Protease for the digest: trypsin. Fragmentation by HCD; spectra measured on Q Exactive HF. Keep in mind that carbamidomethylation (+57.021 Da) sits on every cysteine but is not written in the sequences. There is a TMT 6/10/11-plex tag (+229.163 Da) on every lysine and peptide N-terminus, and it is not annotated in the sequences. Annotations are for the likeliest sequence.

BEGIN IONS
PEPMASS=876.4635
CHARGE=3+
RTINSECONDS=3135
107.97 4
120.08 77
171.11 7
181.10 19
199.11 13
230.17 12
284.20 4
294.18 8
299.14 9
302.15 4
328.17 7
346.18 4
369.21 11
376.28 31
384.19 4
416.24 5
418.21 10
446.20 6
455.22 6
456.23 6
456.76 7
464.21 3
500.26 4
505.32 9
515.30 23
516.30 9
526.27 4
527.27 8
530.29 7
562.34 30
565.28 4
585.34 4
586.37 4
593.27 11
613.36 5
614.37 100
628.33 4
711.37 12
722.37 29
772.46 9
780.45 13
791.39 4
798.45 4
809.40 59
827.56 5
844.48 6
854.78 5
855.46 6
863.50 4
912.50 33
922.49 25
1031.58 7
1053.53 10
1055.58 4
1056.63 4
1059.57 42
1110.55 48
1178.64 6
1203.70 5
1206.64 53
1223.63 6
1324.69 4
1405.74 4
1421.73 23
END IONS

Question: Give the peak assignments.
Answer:
* 614.37 = b4
* 120.08 = immonium F
* 809.40 = y5
* 1206.64 = b10
* 1110.55 = y8
* 1059.57 = b9
* 912.50 = b8
* 376.28 = y1
* 562.34 = y3
* 722.37 = y4
* 922.49 = y6
* 515.30 = b3
* 1421.73 = y11
* 181.10 = internal-PT-H2O
* 780.45 = b6-H2O
* 199.11 = internal-PT
* 230.17 = tag ion
* 711.37 = y11(2+)
* 369.21 = internal-PTIG
* 593.27 = internal-PSGGFF
* 1053.53 = y7
* 299.14 = internal-PSGG
* 505.32 = y2
* 527.27 = y7(2+)
* 1031.58 = a9
* 328.17 = internal-FPT-H2O
* 171.11 = internal-AV
* 1178.64 = a10
* 446.20 = internal-PSGGF
* 1223.63 = y9
* 416.24 = b2
* 500.26 = internal-PTIGM
* 791.39 = y5-H2O
* 1324.69 = y10
* 302.15 = internal-IGM
* 346.18 = internal-FPT
* 798.45 = b6

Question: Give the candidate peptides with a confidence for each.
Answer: DAVVPSGGFFPTIGMLSCGEK (prob. 99%)